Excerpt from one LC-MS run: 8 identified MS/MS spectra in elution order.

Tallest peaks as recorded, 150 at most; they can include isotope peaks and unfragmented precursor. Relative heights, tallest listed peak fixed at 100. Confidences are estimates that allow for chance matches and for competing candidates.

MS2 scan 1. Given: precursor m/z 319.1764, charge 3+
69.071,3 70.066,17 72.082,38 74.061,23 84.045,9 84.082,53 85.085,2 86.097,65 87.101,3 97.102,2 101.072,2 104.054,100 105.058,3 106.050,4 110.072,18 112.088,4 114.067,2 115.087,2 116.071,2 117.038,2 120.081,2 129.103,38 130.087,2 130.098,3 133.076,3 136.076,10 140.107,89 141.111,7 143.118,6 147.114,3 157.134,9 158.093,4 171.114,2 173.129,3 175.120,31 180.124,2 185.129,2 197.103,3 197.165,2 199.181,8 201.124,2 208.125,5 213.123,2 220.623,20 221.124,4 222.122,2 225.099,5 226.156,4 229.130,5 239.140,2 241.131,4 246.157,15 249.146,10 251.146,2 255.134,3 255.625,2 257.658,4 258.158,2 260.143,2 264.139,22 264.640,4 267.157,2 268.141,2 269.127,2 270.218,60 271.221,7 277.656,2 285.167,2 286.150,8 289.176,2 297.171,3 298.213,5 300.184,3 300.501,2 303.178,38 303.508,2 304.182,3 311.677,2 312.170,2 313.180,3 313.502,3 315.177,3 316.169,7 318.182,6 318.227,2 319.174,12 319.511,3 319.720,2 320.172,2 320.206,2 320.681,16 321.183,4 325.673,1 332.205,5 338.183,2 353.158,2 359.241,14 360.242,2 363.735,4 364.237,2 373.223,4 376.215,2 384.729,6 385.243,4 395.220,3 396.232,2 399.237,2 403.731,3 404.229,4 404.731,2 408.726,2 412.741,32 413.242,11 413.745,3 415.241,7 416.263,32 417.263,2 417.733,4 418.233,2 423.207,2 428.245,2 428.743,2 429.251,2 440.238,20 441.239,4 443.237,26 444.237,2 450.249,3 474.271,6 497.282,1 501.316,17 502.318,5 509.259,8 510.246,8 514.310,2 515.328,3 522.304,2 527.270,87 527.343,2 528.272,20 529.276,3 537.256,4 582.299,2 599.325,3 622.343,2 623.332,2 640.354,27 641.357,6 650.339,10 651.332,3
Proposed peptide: MK(+56.03)ISHQR
ID confidence: highly likely, 90%
Alternatives: nothing close
Marked peaks:
y1 175.120
y2 303.178
y3 440.238
y3(2+) 220.623
y4 527.270
y4(2+) 264.139
y5 640.354
y6(2+) 412.741
b2 316.169
b3 429.251
y1-NH3 158.093
y2-H2O 285.167
y2-NH3 286.150
y3-NH3 423.207
y4-H2O 509.259
y4-NH3 510.246
y4-H2O(2+) 255.134
y4-NH3(2+) 255.625
y5-H2O 622.343
y5-NH3 623.332
y5-H2O(2+) 311.677
y5-NH3(2+) 312.170
y6-NH3(2+) 404.229
p-NH3(3+) 313.502
p(3+) 319.174
internal IS-CO 173.129
internal SH-CO 197.103
internal IS 201.124
internal SH 225.099
internal K(+56.03)I-CO 270.218
internal K(+56.03)I 298.213
internal ISH-H2O 320.172
internal ISH 338.183
internal SHQ 353.158
internal K(+56.03)IS 385.243
internal K(+56.03)ISH 522.304
imm. Q-NH3 84.045
imm. L/I 86.097
imm. Q 101.072
imm. M 104.054
imm. H 110.072
imm. R-NH3 112.088
imm. L/I iso1 87.101
imm. M iso1 105.058
y3(2+) iso1 221.124
y4(2+) iso1 264.640
internal K(+56.03)I-CO iso1 271.221
y2 iso1 304.182
p(3+) iso1 319.511
y6-NH3(2+) iso1 404.731
y6(2+) iso1 413.242
y6(2+) iso2 413.745
y3 iso1 441.239
y4 iso1 528.272
y4 iso2 529.276
y5 iso1 641.357

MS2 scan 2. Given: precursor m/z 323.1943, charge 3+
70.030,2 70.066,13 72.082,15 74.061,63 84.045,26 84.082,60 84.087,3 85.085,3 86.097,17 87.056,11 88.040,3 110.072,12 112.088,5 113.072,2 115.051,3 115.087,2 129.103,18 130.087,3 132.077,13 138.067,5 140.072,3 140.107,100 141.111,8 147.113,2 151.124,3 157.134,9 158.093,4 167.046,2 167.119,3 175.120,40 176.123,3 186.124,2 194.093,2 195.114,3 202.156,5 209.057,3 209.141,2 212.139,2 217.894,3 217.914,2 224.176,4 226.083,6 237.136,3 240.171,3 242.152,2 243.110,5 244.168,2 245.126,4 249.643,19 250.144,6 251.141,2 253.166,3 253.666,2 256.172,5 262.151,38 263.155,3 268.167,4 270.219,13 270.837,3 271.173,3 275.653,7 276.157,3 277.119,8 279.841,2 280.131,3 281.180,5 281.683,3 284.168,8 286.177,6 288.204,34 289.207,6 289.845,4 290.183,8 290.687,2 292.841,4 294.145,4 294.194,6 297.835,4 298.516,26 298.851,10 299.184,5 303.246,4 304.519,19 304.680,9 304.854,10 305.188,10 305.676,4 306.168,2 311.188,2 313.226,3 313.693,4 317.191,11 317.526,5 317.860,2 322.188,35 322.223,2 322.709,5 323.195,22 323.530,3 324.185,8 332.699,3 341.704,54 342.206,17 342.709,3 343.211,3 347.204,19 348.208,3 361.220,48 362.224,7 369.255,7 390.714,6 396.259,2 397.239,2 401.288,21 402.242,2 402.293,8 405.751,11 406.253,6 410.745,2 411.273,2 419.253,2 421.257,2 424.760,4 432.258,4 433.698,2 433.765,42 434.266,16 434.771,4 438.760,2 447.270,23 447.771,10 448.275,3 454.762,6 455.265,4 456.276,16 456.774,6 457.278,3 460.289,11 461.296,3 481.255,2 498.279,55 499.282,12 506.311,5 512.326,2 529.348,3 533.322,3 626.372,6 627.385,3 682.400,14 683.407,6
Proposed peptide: TK(+56.03)K(+56.03)HVSR
ID confidence: highly likely, 90%
Alternatives: nothing close
Marked peaks:
y1 175.120
y2 262.151
y3 361.220
y4 498.279
y4(2+) 249.643
y5 682.400
y5(2+) 341.704
y6(2+) 433.765
b2 286.177
y1-NH3 158.093
y2-NH3 245.126
y3-H2O 343.211
y4-NH3 481.255
y5-H2O(2+) 332.699
y6-H2O(2+) 424.760
b2-H2O 268.167
a1 74.061
p-H2O(3+) 317.191
p(3+) 323.195
internal K(+56.03)HV 421.257
internal K(+56.03)K(+56.03)H 506.311
imm. V 72.082
imm. H 110.072
imm. R-NH3 112.088
y1 iso1 176.123
y4(2+) iso1 250.144
y2 iso1 263.155
p-H2O(3+) iso1 317.526
p-H2O(3+) iso2 317.860
p(3+) iso1 323.530
y5(2+) iso1 342.206
y5(2+) iso2 342.709
y3 iso1 362.224
y6(2+) iso1 434.266
y6(2+) iso2 434.771
y4 iso1 499.282
y5 iso1 683.407

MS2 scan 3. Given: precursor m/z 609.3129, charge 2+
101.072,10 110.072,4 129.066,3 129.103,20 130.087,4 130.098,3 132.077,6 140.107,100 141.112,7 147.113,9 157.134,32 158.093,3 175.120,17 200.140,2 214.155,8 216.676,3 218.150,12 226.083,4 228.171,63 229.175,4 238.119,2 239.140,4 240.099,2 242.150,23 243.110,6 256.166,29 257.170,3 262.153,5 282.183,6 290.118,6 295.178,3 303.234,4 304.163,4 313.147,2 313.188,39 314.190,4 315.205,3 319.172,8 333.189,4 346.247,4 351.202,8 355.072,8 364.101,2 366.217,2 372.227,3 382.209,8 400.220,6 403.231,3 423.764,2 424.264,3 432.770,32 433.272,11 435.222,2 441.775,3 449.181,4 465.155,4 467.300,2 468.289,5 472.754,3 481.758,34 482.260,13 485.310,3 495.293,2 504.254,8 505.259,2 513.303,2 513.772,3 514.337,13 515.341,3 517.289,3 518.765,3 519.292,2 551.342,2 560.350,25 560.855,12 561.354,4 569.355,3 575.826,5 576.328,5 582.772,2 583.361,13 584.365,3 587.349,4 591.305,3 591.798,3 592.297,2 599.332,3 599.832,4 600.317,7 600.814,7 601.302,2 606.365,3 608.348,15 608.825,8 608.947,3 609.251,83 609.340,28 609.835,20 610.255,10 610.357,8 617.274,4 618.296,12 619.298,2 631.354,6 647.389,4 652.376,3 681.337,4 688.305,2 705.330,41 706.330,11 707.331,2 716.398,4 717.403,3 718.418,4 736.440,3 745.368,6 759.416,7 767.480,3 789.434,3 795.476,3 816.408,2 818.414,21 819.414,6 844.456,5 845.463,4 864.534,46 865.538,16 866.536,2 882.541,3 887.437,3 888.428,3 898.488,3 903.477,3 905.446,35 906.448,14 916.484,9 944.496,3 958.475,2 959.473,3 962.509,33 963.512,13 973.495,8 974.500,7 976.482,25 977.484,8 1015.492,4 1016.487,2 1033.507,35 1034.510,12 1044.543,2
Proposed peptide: K(+56.03)GASLSNGQGSR
ID confidence: highly likely, 90%
Alternatives: nothing close
Marked peaks:
y1 175.120
y2 262.153
y3 319.172
y5 504.254
y6 618.296
y7 705.330
y8 818.414
y9 905.446
y10 976.482
y11 1033.507
b2 242.150
b3 313.188
b4 400.220
b5 513.303
y1-NH3 158.093
y7-NH3 688.305
y9-H2O 887.437
y10-H2O 958.475
y11-H2O 1015.492
b3-H2O 295.178
b4-H2O 382.209
b5-H2O 495.293
a1 157.134
a2 214.155
a4 372.227
a5 485.310
p-H2O(2+) 600.317
internal GQG 243.110
imm. Q 101.072
b3 iso1 314.190
y5 iso1 505.259
p-H2O(2+) iso1 600.814
y6 iso1 619.298
y7 iso1 706.330
y7 iso2 707.331
y8 iso1 819.414
y9 iso1 906.448
y10-H2O iso1 959.473
y10 iso1 977.484
y11-H2O iso1 1016.487
y11 iso1 1034.510

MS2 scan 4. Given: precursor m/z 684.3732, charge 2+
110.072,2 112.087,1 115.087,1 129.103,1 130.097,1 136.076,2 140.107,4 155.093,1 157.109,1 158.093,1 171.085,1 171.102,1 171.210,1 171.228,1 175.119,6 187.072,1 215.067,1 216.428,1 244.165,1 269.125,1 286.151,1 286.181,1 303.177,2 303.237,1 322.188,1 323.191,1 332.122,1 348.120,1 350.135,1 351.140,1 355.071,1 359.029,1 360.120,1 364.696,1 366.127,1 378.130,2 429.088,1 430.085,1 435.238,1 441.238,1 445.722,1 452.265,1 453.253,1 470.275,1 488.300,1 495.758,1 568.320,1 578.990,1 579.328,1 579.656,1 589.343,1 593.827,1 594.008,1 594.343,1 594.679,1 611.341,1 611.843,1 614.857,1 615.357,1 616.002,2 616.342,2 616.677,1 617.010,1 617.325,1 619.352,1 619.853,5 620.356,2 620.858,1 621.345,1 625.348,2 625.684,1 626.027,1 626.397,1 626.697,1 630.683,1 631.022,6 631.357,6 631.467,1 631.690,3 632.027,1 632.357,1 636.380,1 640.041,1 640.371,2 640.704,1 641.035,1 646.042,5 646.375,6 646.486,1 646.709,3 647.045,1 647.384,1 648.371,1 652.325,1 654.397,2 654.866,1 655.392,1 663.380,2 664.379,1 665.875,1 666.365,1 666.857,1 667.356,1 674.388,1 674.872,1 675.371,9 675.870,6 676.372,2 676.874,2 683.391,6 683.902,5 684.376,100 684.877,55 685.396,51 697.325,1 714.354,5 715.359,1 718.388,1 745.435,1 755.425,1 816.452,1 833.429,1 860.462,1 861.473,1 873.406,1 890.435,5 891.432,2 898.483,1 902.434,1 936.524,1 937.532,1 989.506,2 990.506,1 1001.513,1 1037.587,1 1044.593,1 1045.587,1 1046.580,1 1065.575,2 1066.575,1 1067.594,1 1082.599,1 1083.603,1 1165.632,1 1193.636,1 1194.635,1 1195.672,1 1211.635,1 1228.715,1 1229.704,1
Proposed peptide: ERK(+56.03)K(+56.03)PGQEGAR
ID confidence: highly likely, 90%
Alternatives: nothing close
Marked peaks:
y1 175.119
y3 303.177
y7 714.354
y8 898.483
y9 1082.599
y10(2+) 619.853
b2 286.151
b3 470.275
b4 654.397
b7 936.524
b8 1065.575
b10 1193.636
y1-H2O 157.109
y1-NH3 158.093
y7-NH3 697.325
y10-NH3(2+) 611.341
b2-NH3 269.125
b3-H2O 452.265
b3-NH3 453.253
b4-H2O 636.380
a4 626.397
a10 1165.632
p-H2O(2+) 675.371
p(2+) 684.376
imm. R-NH3 112.087
y10-NH3(2+) iso1 611.843
y10(2+) iso1 620.356
y10(2+) iso2 620.858
p-H2O(2+) iso1 675.870
p-H2O(2+) iso2 676.372
p-H2O(2+) iso3 676.874
p(2+) iso1 684.877
y7 iso1 715.359
b7 iso1 937.532
b8 iso1 1066.575
y9 iso1 1083.603
b10 iso1 1194.635

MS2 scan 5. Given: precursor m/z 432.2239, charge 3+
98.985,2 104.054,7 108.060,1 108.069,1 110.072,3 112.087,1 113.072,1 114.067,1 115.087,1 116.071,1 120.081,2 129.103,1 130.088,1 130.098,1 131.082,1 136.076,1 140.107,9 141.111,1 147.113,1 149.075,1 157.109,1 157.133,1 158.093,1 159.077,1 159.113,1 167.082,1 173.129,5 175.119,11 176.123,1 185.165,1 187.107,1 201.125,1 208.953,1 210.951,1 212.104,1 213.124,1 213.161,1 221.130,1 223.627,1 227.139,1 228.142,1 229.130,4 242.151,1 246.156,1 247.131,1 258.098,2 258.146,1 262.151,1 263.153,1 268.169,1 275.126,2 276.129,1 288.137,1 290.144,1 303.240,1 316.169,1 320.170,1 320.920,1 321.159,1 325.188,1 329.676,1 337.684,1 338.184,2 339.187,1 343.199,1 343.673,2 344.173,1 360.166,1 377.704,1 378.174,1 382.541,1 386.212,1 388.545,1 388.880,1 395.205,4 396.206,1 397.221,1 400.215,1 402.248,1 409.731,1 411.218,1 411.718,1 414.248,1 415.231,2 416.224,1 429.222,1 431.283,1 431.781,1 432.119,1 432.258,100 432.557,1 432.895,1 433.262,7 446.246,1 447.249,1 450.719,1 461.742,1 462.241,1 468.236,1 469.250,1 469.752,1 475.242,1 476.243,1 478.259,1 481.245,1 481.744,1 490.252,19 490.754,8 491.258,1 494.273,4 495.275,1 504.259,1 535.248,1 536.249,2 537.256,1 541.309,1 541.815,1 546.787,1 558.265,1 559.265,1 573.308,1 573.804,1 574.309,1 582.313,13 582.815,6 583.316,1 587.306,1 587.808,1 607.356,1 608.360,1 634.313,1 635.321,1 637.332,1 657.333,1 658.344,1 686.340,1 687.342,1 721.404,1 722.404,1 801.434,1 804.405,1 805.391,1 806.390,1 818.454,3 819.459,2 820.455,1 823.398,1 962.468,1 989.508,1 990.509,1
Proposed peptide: MK(+56.03)GTFVERDR
ID confidence: highly likely, 90%
Alternatives: nothing close
Marked peaks:
y1 175.119
y2 290.144
y3 446.246
y3(2+) 223.627
y5(2+) 337.684
y6(2+) 411.218
y7(2+) 461.742
y8(2+) 490.252
y9(2+) 582.313
y9(3+) 388.545
b2 316.169
y1-H2O 157.109
y1-NH3 158.093
y3-NH3 429.222
y4-NH3 558.265
y5-NH3 657.333
y6-NH3 804.405
y8-NH3 962.468
y8-H2O(2+) 481.245
y9-H2O(2+) 573.308
internal GT-CO 131.082
internal GT 159.077
internal K(+56.03)G 242.151
internal K(+56.03)GT-H2O 325.188
internal K(+56.03)GT 343.199
imm. M 104.054
imm. R-NH3 112.087
imm. F 120.081
y1 iso1 176.123
y9(3+) iso1 388.880
y6(2+) iso1 411.718
y7(2+) iso1 462.241
y8-H2O(2+) iso1 481.744
y8(2+) iso1 490.754
y8(2+) iso2 491.258
y4-NH3 iso1 559.265
y9-H2O(2+) iso1 573.804
y9-H2O(2+) iso2 574.309
y9(2+) iso1 582.815
y9(2+) iso2 583.316

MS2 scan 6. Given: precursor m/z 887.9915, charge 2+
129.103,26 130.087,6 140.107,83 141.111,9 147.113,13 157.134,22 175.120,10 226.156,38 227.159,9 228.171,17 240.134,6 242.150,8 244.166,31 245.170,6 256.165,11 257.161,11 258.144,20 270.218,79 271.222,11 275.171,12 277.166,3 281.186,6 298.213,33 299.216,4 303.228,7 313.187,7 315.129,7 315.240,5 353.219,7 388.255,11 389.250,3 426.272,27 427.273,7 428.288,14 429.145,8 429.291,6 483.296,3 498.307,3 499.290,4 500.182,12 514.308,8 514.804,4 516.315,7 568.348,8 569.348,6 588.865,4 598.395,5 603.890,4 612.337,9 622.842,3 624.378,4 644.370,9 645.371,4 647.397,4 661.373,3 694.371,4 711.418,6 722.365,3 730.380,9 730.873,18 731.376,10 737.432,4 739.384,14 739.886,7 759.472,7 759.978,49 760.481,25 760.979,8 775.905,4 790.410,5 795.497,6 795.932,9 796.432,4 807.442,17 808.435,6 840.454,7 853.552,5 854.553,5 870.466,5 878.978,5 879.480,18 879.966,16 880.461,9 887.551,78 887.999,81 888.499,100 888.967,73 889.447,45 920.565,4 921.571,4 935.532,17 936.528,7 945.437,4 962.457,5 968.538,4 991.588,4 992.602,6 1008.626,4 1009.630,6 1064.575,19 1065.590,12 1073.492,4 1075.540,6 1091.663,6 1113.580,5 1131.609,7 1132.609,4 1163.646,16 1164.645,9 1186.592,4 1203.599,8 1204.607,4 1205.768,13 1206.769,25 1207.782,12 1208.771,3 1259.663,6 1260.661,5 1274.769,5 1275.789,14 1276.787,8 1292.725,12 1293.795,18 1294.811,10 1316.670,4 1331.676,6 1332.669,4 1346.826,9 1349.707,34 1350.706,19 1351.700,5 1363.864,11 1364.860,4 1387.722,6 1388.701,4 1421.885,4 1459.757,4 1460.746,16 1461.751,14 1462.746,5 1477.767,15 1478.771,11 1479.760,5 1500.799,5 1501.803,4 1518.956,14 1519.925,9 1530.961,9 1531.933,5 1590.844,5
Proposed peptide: K(+56.03)LQGEVEKYQQLQK
ID confidence: highly likely, 90%
Alternatives: nothing close
Marked peaks:
y1 147.113
y2 275.171
y3 388.255
y4 516.315
y5 644.370
y6 807.442
y7 935.532
y8 1064.575
y9 1163.646
y11 1349.707
y12 1477.767
y12(2+) 739.384
y13 1590.844
y13(2+) 795.932
b2 298.213
b3 426.272
b4 483.296
b5 612.337
b7 840.454
b8 968.538
b9 1131.609
b10 1259.663
b11 1387.722
b11(2+) 694.371
b12 1500.799
y1-H2O 129.103
y1-NH3 130.087
y2-H2O 257.161
y2-NH3 258.144
y4-H2O 498.307
y4-NH3 499.290
y6-NH3 790.410
y11-H2O 1331.676
y12-H2O 1459.757
y12-NH3 1460.746
y12-H2O(2+) 730.380
y12-NH3(2+) 730.873
b2-NH3 281.186
b9-H2O 1113.580
a1 157.134
a2 270.218
p-H2O(2+) 878.978
p-NH3(2+) 879.480
internal LQ 242.150
internal QGE 315.129
a2 iso1 271.222
b2 iso1 299.216
b3 iso1 427.273
y5 iso1 645.371
y12-NH3(2+) iso1 731.376
y12(2+) iso1 739.886
y13(2+) iso1 796.432
y7 iso1 936.528
b9 iso1 1132.609
y9 iso1 1164.645
b10 iso1 1260.661
y11-H2O iso1 1332.669
y11 iso1 1350.706
y11 iso2 1351.700
y12-NH3 iso1 1461.751
y12-NH3 iso2 1462.746
y12 iso1 1478.771
b12 iso1 1501.803

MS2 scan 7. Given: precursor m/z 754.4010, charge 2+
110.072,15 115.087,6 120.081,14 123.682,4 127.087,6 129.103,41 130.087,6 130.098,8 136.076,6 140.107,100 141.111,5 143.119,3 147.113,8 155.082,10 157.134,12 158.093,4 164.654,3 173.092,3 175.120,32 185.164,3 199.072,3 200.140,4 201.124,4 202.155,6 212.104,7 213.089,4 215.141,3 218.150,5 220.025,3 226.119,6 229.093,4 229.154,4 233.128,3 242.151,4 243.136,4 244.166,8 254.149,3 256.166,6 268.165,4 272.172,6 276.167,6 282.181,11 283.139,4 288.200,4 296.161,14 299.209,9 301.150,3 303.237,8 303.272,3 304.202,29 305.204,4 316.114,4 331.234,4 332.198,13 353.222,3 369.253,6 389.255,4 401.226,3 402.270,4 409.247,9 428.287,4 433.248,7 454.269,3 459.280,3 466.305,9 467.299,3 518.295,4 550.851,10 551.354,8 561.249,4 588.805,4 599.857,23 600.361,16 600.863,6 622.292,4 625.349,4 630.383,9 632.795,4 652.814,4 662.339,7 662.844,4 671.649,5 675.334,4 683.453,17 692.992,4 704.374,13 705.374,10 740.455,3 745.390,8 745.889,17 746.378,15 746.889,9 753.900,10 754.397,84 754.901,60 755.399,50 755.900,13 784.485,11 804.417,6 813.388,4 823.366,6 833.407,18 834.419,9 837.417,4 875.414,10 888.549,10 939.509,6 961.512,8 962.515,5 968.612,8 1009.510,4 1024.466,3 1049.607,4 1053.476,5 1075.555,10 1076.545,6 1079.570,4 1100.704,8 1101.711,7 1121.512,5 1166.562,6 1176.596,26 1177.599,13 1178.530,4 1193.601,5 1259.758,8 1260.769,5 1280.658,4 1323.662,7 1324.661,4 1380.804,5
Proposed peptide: K(+56.03)FTNKEWETIR
ID confidence: highly likely, 90%
Alternatives: nothing close
Marked peaks:
y1 175.120
y2 288.200
y3 389.255
y4 518.295
y5 704.374
y6 833.407
y7 961.512
y8 1075.555
y9 1176.596
y9(2+) 588.805
y10 1323.662
y10(2+) 662.339
b2 332.198
b3 433.248
b6 804.417
y1-NH3 158.093
a1 157.134
a2 304.202
p-H2O(2+) 745.390
p-NH3(2+) 745.889
p(2+) 754.397
imm. F 120.081
a2 iso1 305.204
y10(2+) iso1 662.844
y5 iso1 705.374
p(2+) iso1 754.901
p(2+) iso2 755.399
p(2+) iso3 755.900
y7 iso1 962.515
y9 iso1 1177.599
y10 iso1 1324.661

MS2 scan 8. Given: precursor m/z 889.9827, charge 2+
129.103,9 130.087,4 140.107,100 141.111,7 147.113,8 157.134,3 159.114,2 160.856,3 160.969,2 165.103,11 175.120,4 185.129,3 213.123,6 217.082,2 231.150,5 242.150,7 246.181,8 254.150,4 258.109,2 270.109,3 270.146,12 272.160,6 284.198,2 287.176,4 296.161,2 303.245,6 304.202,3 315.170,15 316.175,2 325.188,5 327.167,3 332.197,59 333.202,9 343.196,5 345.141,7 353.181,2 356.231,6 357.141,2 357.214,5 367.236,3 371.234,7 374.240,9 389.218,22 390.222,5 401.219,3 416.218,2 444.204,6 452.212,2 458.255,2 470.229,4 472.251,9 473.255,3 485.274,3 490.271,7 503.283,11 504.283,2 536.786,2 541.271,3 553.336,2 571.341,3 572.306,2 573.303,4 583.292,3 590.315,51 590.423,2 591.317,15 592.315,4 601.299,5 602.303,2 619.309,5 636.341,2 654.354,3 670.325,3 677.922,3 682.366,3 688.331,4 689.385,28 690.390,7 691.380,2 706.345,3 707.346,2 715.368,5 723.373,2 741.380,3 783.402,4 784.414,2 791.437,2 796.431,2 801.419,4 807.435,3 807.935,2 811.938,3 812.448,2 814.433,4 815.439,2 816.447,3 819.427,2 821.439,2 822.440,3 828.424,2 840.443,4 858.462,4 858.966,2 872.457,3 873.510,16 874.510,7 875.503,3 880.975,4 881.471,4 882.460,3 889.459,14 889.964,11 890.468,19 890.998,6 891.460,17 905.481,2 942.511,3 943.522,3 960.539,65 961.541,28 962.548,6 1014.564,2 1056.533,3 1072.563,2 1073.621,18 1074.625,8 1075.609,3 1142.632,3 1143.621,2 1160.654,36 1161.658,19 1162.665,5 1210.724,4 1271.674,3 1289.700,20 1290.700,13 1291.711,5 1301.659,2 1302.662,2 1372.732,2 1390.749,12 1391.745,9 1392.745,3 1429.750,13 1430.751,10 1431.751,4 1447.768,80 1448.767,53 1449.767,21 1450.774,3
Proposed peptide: FK(+56.03)GTESISK(+56.03)VSEQVK
ID confidence: highly likely, 90%
Alternatives: nothing close
Marked peaks:
y1 147.113
y2 246.181
y3 374.240
y4 503.283
y5 590.315
y6 689.385
y7 873.510
y8 960.539
y9 1073.621
y10 1160.654
y11 1289.700
y12 1390.749
y13 1447.768
y14(2+) 816.447
b2 332.197
b3 389.218
b4 490.271
b5 619.309
b6 706.345
b7 819.427
y1-H2O 129.103
y1-NH3 130.087
y3-H2O 356.231
y3-NH3 357.214
y4-H2O 485.274
y5-H2O 572.306
y10-NH3 1143.621
y11-H2O(2+) 636.341
y12-H2O 1372.732
y13-H2O 1429.750
y14-H2O(2+) 807.435
b2-NH3 315.170
b5-H2O 601.299
b6-H2O 688.331
b7-H2O 801.419
b9-H2O 1072.563
b9-H2O(2+) 536.786
a2 304.202
a5 591.317
p-H2O(2+) 880.975
internal ES 217.082
internal K(+56.03)G 242.150
internal SK(+56.03)-H2O 254.150
internal EQ 258.109
internal SK(+56.03) 272.160
internal K(+56.03)V 284.198
internal K(+56.03)GT-H2O 325.188
internal K(+56.03)GT 343.196
internal SEQ 345.141
b2-NH3 iso1 316.175
b2 iso1 333.202
b3 iso1 390.222
y4 iso1 504.283
a5 iso1 592.315
b5-H2O iso1 602.303
y6 iso1 690.390
b6 iso1 707.346
y14-H2O(2+) iso1 807.935
y7 iso1 874.510
p-H2O(2+) iso1 881.471
y8 iso1 961.541
y8 iso2 962.548
y9 iso1 1074.625
y10 iso1 1161.658
y10 iso2 1162.665
y11 iso1 1290.700
y11 iso2 1291.711
y12 iso1 1391.745
y12 iso2 1392.745
y13-H2O iso1 1430.751
y13-H2O iso2 1431.751
y13 iso1 1448.767
y13 iso2 1449.767
y13 iso3 1450.774

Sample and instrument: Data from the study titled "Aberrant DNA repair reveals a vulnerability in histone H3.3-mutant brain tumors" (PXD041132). Organism(s): Homo sapiens. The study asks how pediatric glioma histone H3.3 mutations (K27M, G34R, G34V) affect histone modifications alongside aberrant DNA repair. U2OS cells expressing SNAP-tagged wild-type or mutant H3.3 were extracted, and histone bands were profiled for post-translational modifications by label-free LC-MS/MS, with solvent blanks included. Recorded for this sample: strain: U2OS; material: cells (histone gel bands from total extract). Enzyme: trypsin. MS/MS on Q Exactive HF, fragmentation by HCD.